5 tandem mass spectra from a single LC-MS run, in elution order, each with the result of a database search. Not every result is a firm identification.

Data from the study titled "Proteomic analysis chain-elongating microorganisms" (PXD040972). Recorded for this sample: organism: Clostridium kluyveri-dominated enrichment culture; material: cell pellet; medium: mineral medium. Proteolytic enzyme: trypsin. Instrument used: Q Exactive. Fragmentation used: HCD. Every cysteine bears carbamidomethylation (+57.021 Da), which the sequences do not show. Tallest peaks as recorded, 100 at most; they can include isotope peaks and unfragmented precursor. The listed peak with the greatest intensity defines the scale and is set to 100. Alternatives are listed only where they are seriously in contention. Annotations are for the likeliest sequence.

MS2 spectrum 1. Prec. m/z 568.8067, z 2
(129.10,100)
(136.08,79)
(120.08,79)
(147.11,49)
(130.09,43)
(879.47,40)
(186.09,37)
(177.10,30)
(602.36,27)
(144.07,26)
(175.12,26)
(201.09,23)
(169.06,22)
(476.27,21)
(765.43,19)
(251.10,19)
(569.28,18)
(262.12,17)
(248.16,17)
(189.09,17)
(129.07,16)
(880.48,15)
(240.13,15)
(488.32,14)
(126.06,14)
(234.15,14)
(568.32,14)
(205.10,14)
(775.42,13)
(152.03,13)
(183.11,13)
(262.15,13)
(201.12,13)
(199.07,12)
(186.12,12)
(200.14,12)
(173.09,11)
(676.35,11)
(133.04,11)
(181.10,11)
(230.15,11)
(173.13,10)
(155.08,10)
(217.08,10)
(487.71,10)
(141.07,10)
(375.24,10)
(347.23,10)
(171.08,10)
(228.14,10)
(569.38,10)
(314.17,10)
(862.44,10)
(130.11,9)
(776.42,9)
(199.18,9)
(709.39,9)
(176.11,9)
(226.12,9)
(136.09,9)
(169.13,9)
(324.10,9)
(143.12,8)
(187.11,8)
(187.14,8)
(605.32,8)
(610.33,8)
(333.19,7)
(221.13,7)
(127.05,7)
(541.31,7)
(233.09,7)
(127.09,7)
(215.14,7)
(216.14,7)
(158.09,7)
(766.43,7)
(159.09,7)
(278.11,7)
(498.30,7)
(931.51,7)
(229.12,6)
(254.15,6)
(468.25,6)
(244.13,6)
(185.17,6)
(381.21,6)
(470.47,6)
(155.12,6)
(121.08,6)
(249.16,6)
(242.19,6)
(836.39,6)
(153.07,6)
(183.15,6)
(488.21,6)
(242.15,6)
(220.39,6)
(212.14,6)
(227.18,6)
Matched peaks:
147.11  y1 +K
234.15  y2 +S
347.23  y3 +I
476.27  y4 +E
605.32  y5 +E
676.35  y6 +A
775.42  y7 +V
931.51  y9 +GV
205.10  b2 +GF
262.12  b3 +G
129.10  y1-H2O
130.09  y1-NH3
216.14  y2-H2O
177.10  a2
120.08  immonium F
121.08  immonium F+i
130.11  y1-H2O+i
776.42  y7+i
Call: GFGVVAEEISK selected as M+1
Confidence: firm, 99%

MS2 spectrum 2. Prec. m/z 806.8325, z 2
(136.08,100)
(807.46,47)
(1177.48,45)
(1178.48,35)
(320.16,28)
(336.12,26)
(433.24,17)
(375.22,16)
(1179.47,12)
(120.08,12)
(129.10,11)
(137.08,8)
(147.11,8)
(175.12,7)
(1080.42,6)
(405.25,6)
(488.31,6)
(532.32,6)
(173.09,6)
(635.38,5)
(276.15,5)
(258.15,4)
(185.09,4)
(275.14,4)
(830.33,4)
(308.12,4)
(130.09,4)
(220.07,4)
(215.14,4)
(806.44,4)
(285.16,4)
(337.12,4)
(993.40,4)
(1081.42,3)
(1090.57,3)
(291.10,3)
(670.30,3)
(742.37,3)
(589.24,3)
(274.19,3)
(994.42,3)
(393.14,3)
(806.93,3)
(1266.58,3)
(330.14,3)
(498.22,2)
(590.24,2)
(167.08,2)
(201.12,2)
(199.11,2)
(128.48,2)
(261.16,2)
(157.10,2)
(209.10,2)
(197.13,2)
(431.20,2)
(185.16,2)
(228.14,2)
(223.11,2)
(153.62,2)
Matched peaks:
175.12  y1 +R
498.22  y3 +CY
670.30  y5 +TA
830.33  y6 +C
993.40  y7 +Y
1080.42  y8 +S
1177.48  y9 +P
589.24  y9(2+)
336.12  b3 +DGY
308.12  a3
157.10  internal-PS-CO
167.08  internal-PS-H2O
173.09  internal-TA
185.09  internal-PS
197.13  internal-VP
320.16  internal-GYV
136.08  immonium Y
137.08  immonium Y+i
337.12  b3+i
1081.42  y8+i
1178.48  y9+i
1179.47  y9+2i
Call: DGYVPSYCTACYR selected as M+1
Confidence: firm, 99%

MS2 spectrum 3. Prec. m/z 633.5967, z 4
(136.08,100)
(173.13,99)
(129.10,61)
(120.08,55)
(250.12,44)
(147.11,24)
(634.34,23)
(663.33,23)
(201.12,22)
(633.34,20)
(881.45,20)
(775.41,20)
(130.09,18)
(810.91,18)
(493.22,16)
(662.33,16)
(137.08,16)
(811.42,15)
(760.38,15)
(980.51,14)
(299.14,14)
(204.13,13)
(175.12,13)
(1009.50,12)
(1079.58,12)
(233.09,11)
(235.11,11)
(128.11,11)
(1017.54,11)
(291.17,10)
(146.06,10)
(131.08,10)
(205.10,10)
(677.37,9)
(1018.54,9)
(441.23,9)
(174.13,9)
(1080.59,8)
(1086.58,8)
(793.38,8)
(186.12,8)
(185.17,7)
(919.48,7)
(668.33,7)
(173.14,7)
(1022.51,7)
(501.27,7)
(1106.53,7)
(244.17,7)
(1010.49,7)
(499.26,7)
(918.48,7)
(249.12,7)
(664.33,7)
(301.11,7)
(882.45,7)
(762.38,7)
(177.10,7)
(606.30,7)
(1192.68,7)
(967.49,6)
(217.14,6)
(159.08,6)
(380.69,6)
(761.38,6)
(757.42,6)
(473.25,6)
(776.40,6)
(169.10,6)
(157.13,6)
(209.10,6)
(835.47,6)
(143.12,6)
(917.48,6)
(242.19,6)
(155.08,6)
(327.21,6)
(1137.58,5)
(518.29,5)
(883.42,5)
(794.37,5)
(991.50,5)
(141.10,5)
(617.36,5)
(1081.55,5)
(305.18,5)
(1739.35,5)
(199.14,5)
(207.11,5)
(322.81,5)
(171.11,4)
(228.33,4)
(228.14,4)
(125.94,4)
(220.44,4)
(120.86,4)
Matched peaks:
147.11  y1 +K
204.13  y2 +G
291.17  y3 +S
518.29  y5 +QV
617.36  y6 +V
1009.50  y9 +NDY
1137.58  y10 +K
201.12  b2 +TV
129.10  y1-H2O
130.09  y1-NH3
186.12  y2-H2O
501.27  y5-NH3
173.13  a2
327.21  internal-GIR
136.08  immonium Y
137.08  immonium Y+i
174.13  a2+i
1010.49  y9+i
Call: TVGIRPEDVNVVLKNDYVQVSGK selected as M+2
Confidence: fair, 80%
Alternative assignments: TVGIRPEDVN[Deamidated]VVLKNDYVQVSGK selected as M+1 [speculative, 10%]
The 1 Da shift has two readings: isotope or deamidation.

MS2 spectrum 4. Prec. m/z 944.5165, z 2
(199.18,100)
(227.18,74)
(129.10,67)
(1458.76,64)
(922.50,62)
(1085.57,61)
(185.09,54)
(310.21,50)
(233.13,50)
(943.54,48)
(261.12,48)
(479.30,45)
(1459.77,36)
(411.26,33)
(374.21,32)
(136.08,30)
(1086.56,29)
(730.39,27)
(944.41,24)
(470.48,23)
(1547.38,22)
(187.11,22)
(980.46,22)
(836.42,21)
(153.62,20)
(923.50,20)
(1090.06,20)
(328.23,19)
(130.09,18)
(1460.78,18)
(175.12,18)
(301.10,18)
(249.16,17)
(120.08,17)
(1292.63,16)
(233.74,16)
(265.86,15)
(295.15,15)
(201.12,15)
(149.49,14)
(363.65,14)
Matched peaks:
479.30  y4
922.50  y9
1085.57  y10 +Y
1458.76  y13 +PYL
227.18  b2 +IL
328.23  b3 +T
129.10  y1-H2O
130.09  y1-NH3
310.21  b3-H2O
411.26  b4-H2O
199.18  a2
233.13  internal-PY-CO
261.12  internal-PY
374.21  internal-PYL
120.08  immonium F
136.08  immonium Y
923.50  y9+i
1459.77  y13+i
1460.78  y13+2i
Call: ILTTPYLYGGTLDGFKK selected as M+1
Confidence: good, 90%

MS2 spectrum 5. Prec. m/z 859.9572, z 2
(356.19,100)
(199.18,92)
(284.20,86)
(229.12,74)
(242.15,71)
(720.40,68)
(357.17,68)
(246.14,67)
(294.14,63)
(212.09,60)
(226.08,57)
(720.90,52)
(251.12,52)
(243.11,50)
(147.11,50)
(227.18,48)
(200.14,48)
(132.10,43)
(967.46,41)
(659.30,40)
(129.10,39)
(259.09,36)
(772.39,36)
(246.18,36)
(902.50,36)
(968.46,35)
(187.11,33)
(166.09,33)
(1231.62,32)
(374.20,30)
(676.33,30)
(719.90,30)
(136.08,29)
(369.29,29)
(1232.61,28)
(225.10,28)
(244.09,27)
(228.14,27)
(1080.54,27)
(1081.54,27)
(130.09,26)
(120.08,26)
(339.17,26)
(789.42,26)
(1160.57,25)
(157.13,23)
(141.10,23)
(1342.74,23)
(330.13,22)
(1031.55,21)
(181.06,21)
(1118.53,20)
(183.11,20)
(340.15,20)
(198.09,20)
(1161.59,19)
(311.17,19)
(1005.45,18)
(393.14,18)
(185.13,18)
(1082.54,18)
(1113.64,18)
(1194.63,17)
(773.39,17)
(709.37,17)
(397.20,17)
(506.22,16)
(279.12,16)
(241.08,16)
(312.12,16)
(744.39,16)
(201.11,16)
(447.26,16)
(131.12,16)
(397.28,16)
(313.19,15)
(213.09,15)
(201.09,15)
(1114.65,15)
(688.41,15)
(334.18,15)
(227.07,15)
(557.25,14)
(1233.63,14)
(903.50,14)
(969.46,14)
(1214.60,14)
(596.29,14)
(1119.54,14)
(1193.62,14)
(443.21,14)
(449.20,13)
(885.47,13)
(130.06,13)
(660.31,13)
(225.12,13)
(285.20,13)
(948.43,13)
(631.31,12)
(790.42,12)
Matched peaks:
132.10  y1 +I
246.14  y2 +N
374.20  y3 +Q
227.18  b2 +II
284.20  b3 +G
397.28  b4 +L
789.42  b7 +YDN
902.50  b8 +I
1031.55  b9 +E
1231.62  b11 +EA
228.14  y2-H2O
229.12  y2-NH3
356.19  y3-H2O
357.17  y3-NH3
772.39  b7-NH3
885.47  b8-NH3
1214.60  b11-NH3
199.18  a2
369.29  a4
312.12  internal-EEA-H2O
313.19  internal-AIQ
330.13  internal-EEA
334.18  internal-GLY
393.14  internal-YDN
443.21  internal-IEEA
447.26  internal-IGLY
449.20  internal-GLYD
506.22  internal-LYDN
136.08  immonium Y
285.20  b3+i
773.39  b7-NH3+i
790.42  b7+i
903.50  b8+i
1232.61  b11+i
Call: IIGLYDNIEEAIQNI selected as M+1
Confidence: firm, 99%